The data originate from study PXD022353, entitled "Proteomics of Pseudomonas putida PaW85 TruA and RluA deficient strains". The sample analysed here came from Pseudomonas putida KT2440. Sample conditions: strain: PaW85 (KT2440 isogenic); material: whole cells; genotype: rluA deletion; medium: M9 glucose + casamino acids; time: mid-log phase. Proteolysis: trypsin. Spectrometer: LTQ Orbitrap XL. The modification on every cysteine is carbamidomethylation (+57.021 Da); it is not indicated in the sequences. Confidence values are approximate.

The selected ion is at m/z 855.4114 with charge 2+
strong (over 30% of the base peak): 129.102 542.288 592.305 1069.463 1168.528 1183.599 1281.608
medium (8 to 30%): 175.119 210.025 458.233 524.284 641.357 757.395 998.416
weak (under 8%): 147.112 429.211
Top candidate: AGN[Deamidated]GKIVAGEYNGEMAK - good
Modifications: deamidation on N3
Molecular formula: C72H116N20O26S
Precursor error: -0.5 ppm
Bond coverage: 5 of 16
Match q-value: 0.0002
Source protein: Polyamine ABC transporter, periplasmic polyamine-binding protein (PP_0412, Q88QS6)
Residues: 49-65
Measured neutral mass: 1708.808 Da
Stretches of unproven order: A1-K5, G9-A16
Fragment ions:
- 129.102: y1-H2O
- 147.112: y1
- 429.211: b5
- 524.284: b6-H2O
- 542.288: b6
- 641.357: b7
- 998.416: y9
- 1069.463: y10
- 1168.528: y11
- 1281.608: y12